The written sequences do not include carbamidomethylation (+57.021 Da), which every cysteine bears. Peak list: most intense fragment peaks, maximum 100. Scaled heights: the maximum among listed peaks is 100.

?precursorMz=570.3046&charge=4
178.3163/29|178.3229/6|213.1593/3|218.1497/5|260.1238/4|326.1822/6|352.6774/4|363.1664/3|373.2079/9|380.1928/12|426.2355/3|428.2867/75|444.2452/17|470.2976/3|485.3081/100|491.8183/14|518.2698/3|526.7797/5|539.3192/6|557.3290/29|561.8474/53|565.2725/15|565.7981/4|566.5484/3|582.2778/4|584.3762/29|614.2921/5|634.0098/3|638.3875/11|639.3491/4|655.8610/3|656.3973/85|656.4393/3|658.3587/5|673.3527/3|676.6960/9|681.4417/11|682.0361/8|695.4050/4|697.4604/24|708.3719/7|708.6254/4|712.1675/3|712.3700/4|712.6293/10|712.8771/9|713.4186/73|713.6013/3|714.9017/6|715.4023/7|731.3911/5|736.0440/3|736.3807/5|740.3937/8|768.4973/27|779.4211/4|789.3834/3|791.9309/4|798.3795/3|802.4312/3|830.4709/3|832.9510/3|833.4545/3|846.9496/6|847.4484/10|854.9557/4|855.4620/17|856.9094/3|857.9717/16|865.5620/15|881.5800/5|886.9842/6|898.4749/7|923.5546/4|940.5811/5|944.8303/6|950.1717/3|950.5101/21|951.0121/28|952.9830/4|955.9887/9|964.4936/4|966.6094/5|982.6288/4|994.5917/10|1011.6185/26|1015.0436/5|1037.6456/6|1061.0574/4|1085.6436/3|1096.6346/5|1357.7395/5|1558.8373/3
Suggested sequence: AYQQGRPVIDVALEHTDLPR [90%]
Molecular formula: C100H160N30O31; Calculated monoisotopic mass: 2277.1866 Da; Intensity explained: 17%; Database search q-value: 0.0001
Annotated peaks: 639.3491 (y17³⁺), 682.0361 (y18³⁺ +Q), 964.4936 (z8), 518.2698 (z9²⁺ +A), 731.3911 (z13²⁺), 1558.8373 (z14 +P), 857.9717 (z15²⁺ +R), 950.5101 (z17²⁺ +QG), 634.0098 (z17³⁺), 676.6960 (z18³⁺ +Q), 363.1664 (b3 +AYQ), 352.6774 (b6²⁺ +QGR), 380.1928 (c3 +AYQ), 565.2725 (c5 +QG), 658.3587 (c12²⁺), 714.9017 (c13²⁺ +L), 779.4211 (c14²⁺ +E), 898.4749 (c16²⁺ +HT), 955.9887 (c17²⁺ +D), 1061.0574 (c19²⁺ +LP), 565.7981 (p-H2O⁴⁺), 715.4023 (c13²⁺+i), 951.0121 (z17²⁺+i)
Probable co-eluting peptide: SATIALVGPLAK (2+), giving 218.1497 (y2), 260.1238 (b3), 373.2079 (b4), 428.2867 (y4), 444.2452 (b5), 485.3081 (y5), 557.3290 (b6), 584.3762 (y6), 656.3973 (b7), 697.4604 (y7), 713.4186 (b8), 768.4973 (y8), 881.5800 (y9), 923.5546 (b10), 982.6288 (y10), 994.5917 (b11)

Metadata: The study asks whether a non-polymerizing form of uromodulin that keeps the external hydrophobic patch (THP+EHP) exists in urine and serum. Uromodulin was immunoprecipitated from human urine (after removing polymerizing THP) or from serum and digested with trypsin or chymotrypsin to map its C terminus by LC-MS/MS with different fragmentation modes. Conditions of this sample: organism: Homo sapiens; method: Orbitrap Fusion Lumos, trypsin digest, EThcD. Digestion enzyme: trypsin. The peptide ions were fragmented by EThcD.